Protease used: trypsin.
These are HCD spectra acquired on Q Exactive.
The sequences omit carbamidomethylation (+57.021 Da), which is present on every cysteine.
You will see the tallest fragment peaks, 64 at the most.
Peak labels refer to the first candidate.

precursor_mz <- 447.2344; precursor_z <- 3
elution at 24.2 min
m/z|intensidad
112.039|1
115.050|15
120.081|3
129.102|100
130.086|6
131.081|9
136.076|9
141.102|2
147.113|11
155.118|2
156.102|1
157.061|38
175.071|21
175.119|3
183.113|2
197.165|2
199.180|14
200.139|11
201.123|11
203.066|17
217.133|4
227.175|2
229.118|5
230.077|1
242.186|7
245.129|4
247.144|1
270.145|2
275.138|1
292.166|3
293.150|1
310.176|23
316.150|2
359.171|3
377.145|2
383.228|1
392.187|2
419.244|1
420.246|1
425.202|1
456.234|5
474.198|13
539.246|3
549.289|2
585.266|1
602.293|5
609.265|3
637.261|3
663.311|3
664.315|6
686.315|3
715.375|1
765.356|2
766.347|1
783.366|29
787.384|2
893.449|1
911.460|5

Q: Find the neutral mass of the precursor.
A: Neutral mass: 1338.681 Da; formula: (m/z − 1.00728) × 3.

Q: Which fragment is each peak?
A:
120.08  Imm-F
129.10  y1-H2O
130.09  y1-NH3
136.08  Imm-Y
147.11  y1
175.07  a2
203.07  b2
292.17  y2-H2O
293.15  y2-NH3
310.18  y2
316.15  b3
359.17  internal-PFN
377.15  internal-FND
392.19  y6^2
425.20  y3
456.23  y7^2
474.20  internal-PFND
539.25  y4
637.26  internal-PFNDY
686.32  y5
765.36  y6-H2O
766.35  y6-NH3
783.37  y6
893.45  y7-H2O
911.46  y7

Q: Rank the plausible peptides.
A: SDIIKPFNDYK
Conf.: very strong

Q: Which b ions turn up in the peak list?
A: b2 and b3.